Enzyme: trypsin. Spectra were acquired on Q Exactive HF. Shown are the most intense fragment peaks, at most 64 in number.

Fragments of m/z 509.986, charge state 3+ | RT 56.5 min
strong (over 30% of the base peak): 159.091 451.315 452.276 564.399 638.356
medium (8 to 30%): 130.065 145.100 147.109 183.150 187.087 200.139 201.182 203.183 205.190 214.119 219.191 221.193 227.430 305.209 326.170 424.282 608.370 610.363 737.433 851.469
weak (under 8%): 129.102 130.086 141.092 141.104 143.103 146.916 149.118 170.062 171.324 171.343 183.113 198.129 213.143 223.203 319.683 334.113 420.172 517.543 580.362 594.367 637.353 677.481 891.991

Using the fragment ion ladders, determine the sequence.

Precursor m/z 509.986, charge 3+, neutral mass 1526.936 Da.

The y series goes from the C-terminus, and its starting value is water plus a proton (19.018):
y1 451.315: +432.297 = K(+304.21)
y2 564.399: +113.084 = L/I
y3 677.481: +113.082 = L/I
Last y ion to MH+: 850.46 = residues not identified by this step

For the b series, read from the N-terminus and start from a proton (1.007):
b1 452.276: +451.269 = F with the terminal +304.21
b2 638.356: +186.080 = W
b4 851.469: +213.113 = a gap that could be G + R, or N + V
Remaining mass between the last b ion and MH+ - H2O: 658.46 = residues not identified by this step

So far the sequence reads (itraq8)-FW<213.113>LLK(itraq8), with masses in place of the unread parts. L = Leu or Ile.

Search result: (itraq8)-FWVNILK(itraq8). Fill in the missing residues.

The gap of 213.113 is VN, calculated 213.111.
Peptide mass: 1526.943 Da (calculated).

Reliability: 99%
Peak assignments: 159.091 W immonium, 214.119 internal VN, 305.209 cleaved tag, 424.282 a1, 451.315 y1, 452.276 b1, 564.399 y2, 610.363 a2, 638.356 b2, 677.481 y3, 851.469 b4